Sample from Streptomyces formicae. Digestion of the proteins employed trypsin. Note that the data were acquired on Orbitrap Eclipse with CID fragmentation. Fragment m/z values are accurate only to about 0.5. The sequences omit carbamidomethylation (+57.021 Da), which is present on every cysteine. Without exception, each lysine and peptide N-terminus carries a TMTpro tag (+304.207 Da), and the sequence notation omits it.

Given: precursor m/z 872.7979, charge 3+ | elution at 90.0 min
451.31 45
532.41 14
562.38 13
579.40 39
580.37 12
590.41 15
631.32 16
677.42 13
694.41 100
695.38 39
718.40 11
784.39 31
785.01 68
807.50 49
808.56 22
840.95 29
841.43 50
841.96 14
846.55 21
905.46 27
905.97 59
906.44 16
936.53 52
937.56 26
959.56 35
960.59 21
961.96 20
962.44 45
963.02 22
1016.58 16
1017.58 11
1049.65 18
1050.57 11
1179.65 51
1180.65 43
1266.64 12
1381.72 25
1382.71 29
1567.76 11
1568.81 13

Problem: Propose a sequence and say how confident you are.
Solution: AGVGEQLGYSDWLEIDQK
Confidence: high, 99%
Competing matches: none

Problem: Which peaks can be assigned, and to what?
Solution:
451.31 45 y1
532.41 14 b3
562.38 13 y2-NH3
579.40 39 y2
580.37 12 y2 iso1
590.41 15 b9++
631.32 16 ?
677.42 13 y3-NH3
694.41 100 y3
695.38 39 y3 iso1
718.40 11 b5
784.39 31 b12++
785.01 68 ?
807.50 49 y4
808.56 22 y4 iso1
840.95 29 ?
841.43 50 b13++
841.96 14 ?
846.55 21 b6
905.46 27 b14++
905.97 59 ?
906.44 16 ?
936.53 52 y5
937.56 26 y5 iso1
959.56 35 b7
960.59 21 b7 iso1
961.96 20 ?
962.44 45 b15++
963.02 22 ?
1016.58 16 b8
1017.58 11 b8 iso1
1049.65 18 y6
1050.57 11 y6 iso1
1179.65 51 b9
1180.65 43 b9 iso1
1266.64 12 b10
1381.72 25 b11
1382.71 29 ?
1567.76 11 b12
1568.81 13 b12 iso1